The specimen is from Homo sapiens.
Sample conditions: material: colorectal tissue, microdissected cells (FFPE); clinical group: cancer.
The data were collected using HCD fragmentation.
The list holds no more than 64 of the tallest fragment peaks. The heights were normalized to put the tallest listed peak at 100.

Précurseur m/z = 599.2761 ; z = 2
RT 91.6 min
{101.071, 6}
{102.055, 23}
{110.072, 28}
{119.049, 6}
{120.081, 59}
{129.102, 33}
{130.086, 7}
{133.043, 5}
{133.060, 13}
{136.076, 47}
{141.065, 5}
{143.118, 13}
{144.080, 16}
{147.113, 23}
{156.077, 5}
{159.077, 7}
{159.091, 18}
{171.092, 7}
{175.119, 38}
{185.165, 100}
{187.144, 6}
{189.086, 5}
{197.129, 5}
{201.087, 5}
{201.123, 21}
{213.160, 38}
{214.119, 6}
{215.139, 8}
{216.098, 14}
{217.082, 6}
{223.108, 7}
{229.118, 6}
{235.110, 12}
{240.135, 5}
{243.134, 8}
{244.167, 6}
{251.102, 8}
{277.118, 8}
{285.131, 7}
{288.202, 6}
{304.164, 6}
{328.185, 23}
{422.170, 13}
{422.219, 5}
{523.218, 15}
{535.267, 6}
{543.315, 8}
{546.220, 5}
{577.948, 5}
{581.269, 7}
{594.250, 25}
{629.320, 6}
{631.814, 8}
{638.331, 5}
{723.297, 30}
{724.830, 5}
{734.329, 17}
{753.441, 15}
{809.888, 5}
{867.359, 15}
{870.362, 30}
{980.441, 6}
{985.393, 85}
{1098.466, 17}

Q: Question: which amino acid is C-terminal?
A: That is lysine (K).

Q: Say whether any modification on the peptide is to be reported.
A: Yes, as follows: carbamidomethylation on C8.

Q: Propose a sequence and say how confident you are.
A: VLDFEATC[+57.0215]DK (prob. 0.99)

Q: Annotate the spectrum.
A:
ion	m/z
E immonium	102.055
F immonium	120.081
y1-H2O	129.102
y1-NH3	130.086
C(cam) immonium	133.043
y1	147.113
a2	185.165
int EA	201.087
int LD-CO	201.123
b2	213.160
int LD	229.118
int FE	277.118
b3	328.185
y3	422.170
y4	523.218
y5	594.250
y6	723.297
y7	870.362
y8	985.393

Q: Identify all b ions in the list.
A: b2 and b3.

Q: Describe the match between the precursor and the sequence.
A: With a calculated m/z of 599.2764, the error comes to -0.6 ppm.

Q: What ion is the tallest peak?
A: The peak at m/z 185.165 is the ion a2, which here means the first 2 residues (VL), charge 1+, minus CO.